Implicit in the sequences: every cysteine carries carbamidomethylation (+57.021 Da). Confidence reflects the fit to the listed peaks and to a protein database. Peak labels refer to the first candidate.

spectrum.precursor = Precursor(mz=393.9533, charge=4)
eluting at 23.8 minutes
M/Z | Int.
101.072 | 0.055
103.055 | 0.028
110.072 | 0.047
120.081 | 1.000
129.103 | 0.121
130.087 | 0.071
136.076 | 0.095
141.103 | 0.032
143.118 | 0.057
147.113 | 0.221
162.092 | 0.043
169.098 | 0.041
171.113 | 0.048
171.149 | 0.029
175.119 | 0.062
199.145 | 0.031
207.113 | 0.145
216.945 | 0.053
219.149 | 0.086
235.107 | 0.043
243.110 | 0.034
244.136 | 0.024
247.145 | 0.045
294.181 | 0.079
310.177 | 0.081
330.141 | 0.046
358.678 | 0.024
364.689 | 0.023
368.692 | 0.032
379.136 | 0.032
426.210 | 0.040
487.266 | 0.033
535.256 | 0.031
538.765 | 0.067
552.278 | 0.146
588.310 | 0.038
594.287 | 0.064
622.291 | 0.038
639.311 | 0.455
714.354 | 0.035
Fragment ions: {"y1 +R": 175.119, "y6": 714.354, "y7++ +H": 426.210, "y9++ +PQ": 538.765, "y13++++": 368.692, "y10-NH3++": 594.287, "a2": 171.113, "immonium Q": 101.072, "immonium H": 110.072}
Proposed peptide: TPAVQPQHSHESVR
Chance of being right: 90%
Runners-up: none
Chemical formula: C66H105N23O22
Explained intensity: 12%
Bonds covered: 5 of 13
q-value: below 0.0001
From protein: Protein FAM131B (FAM131B, Q86XD5)
Protein positions: 94-107
Species: Homo sapiens

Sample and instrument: This sample is of Homo sapiens origin. Sample conditions: material: brain tissue; clinical group: idiopathic Parkinson's disease. The protease here was trypsin. Instrument = Q Exactive HF; fragmentation = HCD.